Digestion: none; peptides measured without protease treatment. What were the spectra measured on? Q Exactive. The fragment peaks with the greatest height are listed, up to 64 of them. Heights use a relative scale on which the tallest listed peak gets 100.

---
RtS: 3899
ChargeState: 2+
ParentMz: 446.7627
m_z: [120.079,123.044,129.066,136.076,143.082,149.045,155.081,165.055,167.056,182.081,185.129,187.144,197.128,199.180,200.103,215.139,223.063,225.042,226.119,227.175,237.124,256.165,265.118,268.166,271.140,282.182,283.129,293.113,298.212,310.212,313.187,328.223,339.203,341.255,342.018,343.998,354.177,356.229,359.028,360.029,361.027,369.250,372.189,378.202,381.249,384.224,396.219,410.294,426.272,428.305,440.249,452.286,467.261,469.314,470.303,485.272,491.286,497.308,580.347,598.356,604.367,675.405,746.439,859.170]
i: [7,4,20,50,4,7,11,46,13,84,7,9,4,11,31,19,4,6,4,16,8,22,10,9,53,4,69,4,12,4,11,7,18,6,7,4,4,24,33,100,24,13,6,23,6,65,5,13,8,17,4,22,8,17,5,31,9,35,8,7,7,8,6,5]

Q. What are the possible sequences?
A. GAAAIILTY 0.99

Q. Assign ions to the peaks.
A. 129.066 -> b2 | 136.076 -> immonium Y | 143.082 -> int(AA) | 182.081 -> y1 | 185.129 -> int(AI) | 187.144 -> int(LT-CO) | 197.128 -> int(LT-H2O) | 199.180 -> int(II-CO) | 200.103 -> b3 | 215.139 -> int(LT) | 227.175 -> int(II) | 256.165 -> int(AAI) | 265.118 -> y2-H2O | 271.140 -> b4 | 283.129 -> y2 | 298.212 -> int(AII) | 310.212 -> int(ILT-H2O) | 328.223 -> int(ILT) | 356.229 -> a5 | 369.250 -> int(AAII) | 378.202 -> y3-H2O | 384.224 -> b5 | 469.314 -> a6 | 491.286 -> y4-H2O | 497.308 -> b6 | 604.367 -> y5-H2O | 675.405 -> y6-H2O | 746.439 -> y7-H2O